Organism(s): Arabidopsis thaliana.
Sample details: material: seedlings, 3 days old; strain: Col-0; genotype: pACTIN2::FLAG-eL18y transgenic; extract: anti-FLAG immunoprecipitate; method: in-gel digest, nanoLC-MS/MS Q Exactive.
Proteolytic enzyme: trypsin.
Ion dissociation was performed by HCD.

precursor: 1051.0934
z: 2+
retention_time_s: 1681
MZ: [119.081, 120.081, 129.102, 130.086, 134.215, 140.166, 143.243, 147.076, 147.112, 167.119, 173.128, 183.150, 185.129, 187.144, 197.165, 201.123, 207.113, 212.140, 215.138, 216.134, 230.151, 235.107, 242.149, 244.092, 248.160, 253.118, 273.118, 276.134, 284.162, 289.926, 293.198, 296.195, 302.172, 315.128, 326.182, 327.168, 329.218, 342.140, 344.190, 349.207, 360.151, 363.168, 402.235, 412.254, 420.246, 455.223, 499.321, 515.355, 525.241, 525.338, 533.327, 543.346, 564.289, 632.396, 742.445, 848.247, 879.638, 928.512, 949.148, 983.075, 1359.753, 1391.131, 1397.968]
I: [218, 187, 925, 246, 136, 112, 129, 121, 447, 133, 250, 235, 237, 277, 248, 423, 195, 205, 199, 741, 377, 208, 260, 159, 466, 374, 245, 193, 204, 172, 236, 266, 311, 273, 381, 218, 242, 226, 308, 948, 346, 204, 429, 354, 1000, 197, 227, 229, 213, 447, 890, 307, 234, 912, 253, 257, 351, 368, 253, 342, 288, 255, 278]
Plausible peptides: {"KTVTIQAADKDQAVVLATTK": 0.99}
Mods: none
Molecular formula: C91H161N25O31
Cleavages seen: 11 of 19
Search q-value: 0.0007
Precursor neutral mass: 2100.172 Da
Order not shown by the fragments: K1-T2, T4-I5, Q6-A7, A8-D9, K10-V14
Annotation: {"129.10": "y(1)-H2O", "130.09": "y(1)-NH3", "147.11": "y(1)", "173.13": "TV-CO internal", "185.13": "LA internal", "187.14": "TI-CO internal", "201.12": "TV internal", "212.14": "b(2)-H2O", "215.14": "TI internal", "230.15": "b(2)", "242.15": "IQ internal", "244.09": "DQ internal", "248.16": "y(2)", "284.16": "TVT-H2O internal", "302.17": "TVT internal", "315.13": "DQA internal", "329.22": "b(3)", "349.21": "y(3)", "402.24": "y(4)-H2O", "412.25": "b(4)-H2O", "420.25": "y(4)", "515.36": "a(5)", "525.34": "b(5)-H2O", "533.33": "y(5)", "543.35": "b(5)", "632.40": "y(6)", "742.45": "b(7)", "928.51": "b(9)", "1359.75": "y(13)"}